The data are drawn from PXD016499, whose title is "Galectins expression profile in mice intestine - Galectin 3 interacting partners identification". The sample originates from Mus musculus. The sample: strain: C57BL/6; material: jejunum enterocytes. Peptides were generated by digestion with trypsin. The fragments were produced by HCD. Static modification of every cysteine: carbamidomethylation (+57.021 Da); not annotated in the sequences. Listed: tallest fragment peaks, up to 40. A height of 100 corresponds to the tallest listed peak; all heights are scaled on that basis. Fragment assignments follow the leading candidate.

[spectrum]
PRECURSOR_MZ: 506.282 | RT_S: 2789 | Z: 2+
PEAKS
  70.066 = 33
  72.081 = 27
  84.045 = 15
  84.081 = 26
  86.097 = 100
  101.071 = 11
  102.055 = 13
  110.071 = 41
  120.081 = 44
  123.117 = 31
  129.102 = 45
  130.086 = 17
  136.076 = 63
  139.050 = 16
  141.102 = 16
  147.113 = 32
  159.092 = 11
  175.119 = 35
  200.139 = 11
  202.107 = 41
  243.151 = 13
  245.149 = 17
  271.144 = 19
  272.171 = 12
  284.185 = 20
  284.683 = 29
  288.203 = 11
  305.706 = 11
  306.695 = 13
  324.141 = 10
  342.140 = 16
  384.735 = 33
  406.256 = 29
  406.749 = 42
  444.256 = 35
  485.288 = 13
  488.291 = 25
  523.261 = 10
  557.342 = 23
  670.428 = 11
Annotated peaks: y1 at 175.119 | y4 at 444.256 | y5 at 557.342 | y6 at 670.428 | b4 at 342.140 | b2-H2O at 139.050 | imm(P) at 70.066 | imm(Q-NH3) at 84.045 | imm(L/I) at 86.097 | imm(Q) at 101.071
Top hit: (ac)-GGGQIIPTAR [35%] or another sequence or form [65%]
Measured neutral mass: 1010.549 Da